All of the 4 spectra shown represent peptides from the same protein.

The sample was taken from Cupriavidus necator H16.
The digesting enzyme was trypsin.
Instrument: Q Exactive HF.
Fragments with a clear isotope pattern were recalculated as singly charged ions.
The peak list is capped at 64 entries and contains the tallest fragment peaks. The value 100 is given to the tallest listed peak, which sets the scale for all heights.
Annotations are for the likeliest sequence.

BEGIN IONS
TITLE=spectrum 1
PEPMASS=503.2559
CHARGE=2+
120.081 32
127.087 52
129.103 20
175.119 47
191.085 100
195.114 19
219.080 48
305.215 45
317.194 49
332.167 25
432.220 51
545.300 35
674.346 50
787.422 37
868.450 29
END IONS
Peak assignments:
y1 +R: 175.119
y3 +AA: 317.194
y4 +D: 432.220
y5 +L: 545.300
y6 +E: 674.346
y7 +L: 787.422
b2 +M(ox)A: 219.080
b3 +L: 332.167
a2: 191.085
ID: M(ox)ALELDAAR
P(correct): 0.99

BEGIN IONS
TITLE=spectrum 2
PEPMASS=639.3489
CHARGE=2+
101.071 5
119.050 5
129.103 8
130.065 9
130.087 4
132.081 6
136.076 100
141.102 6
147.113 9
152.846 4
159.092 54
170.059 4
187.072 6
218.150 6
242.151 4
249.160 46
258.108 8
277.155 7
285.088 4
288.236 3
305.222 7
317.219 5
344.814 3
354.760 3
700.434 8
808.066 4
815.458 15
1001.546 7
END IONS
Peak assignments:
y1 +K: 147.113
y2 +A: 218.150
y3 +V: 317.219
y7: 700.434
y8 +D: 815.458
y9 +W: 1001.546
b2 +YL: 277.155
y1-H2O: 129.103
y1-NH3: 130.087
a2: 249.160
int(DA): 187.072
int(LQ): 242.151
int(DAA): 258.108
immonium Q: 101.071
immonium Y: 136.076
immonium W: 159.092
ID: YLWDAALQVAK
P(correct): 0.99

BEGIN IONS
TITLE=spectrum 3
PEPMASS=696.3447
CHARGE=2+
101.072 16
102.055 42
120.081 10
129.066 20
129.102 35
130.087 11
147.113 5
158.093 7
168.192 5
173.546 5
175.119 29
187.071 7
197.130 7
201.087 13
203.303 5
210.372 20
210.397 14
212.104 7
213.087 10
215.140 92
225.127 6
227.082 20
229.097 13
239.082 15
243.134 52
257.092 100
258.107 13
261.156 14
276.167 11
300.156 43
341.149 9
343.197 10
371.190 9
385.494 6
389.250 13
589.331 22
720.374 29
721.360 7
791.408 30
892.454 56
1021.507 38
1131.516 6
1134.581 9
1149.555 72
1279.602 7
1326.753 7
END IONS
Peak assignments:
y1 +R: 175.119
y2 +T: 276.167
y3 +L: 389.250
y5 +AE: 589.331
y6 +M: 720.374
y7 +A: 791.408
y8 +T: 892.454
y9 +E: 1021.507
y11 +GA: 1149.555
b2 +LE: 243.134
b3 +G: 300.156
b4 +A: 371.190
y1-NH3: 158.093
b2-H2O: 225.127
a2: 215.140
a4: 343.197
int(GA-CO): 101.072
int(GA): 129.066
int(EG): 187.071
int(AE): 201.087
int(EGA): 258.107
immonium E: 102.055
ID: LEGAETAMAELTR
P(correct): 0.99

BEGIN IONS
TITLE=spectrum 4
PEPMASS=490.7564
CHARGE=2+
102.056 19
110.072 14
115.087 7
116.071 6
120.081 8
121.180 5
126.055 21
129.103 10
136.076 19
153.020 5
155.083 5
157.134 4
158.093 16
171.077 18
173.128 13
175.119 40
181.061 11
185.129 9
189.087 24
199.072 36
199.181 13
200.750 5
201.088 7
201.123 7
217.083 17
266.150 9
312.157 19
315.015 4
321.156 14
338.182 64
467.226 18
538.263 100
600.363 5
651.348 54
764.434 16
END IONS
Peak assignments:
y1 +R: 175.119
y2 +Y: 338.182
y3 +E: 467.226
y4 +A: 538.263
y5 +L: 651.348
y6 +L: 764.434
b2 +ES: 217.083
y1-NH3: 158.093
y2-NH3: 321.156
b2-H2O: 199.072
b3-H2O: 312.157
a1: 102.056
a2: 189.087
int(LA-CO): 157.134
int(SL-CO): 173.128
int(LA): 185.129
int(AE): 201.088
int(SL): 201.123
immonium Y: 136.076
ID: ESLLAEYR
P(correct): 0.99

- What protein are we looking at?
  DNA-binding protein (H16_B1261, Q0K1S3).

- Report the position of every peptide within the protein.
  YLWDAALQVAK (82-92), LEGAETAMAELTR (131-143), MALELDAAR (212-220), ESLLAEYR (273-280).

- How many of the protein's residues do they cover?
  The coverage comes to 41 of 321 residues, or 13%.